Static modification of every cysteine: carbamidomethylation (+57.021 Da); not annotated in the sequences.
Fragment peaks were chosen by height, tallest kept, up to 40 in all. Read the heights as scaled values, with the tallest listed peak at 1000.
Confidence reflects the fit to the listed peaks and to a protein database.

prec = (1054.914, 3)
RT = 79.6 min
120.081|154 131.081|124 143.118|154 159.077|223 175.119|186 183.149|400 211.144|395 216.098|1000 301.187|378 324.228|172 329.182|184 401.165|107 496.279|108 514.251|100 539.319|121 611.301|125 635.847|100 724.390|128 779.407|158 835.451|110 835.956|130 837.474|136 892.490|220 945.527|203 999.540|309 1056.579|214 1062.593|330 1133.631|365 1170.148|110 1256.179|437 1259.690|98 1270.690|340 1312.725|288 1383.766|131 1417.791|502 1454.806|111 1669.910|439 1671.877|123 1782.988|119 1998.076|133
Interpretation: SAGLPLLGDDLISQIGGTALHAGIINFLTER (0.99)
Modified residues: none; Chemical formula: C141H232N38O44; Calculated monoisotopic mass: 3161.7085 Da; Explained intensity: 74%; Bonds covered: 16 of 30; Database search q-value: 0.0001; Measured neutral mass: 3161.720 Da; Order not fixed by the main ion series: S1-A2, P5-L6, L7-D9, D10-I12, S13-Q14, G16-T18, G23-I24, N26-E30
Explained peaks:
120.081 imm(F)
131.081 a2
159.077 b2
175.119 y1
183.149 int LP-CO
211.144 int LP
216.098 b3
301.187 a4
324.228 int LPL
329.182 b4
401.165 int LGDD
496.279 int PLLGD
539.319 b6
611.301 int PLLGDD
635.847 y11 2+
779.407 y6
835.451 y16 2+
835.956 y16 2+ 13C
892.490 y7
999.540 y19 2+
1062.593 y9
1133.631 y10
1170.148 y22 2+
1270.690 y11
1383.766 y12
1454.806 y13
1669.910 y16
1782.988 y17
1998.076 y19

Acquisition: Experimental condition: organism: Metallosphaera javensis; material: whole cells; treatment: none (host monoculture). Digestion protease: trypsin. Acquisition details: instrument Orbitrap Exploris 480, fragmentation HCD.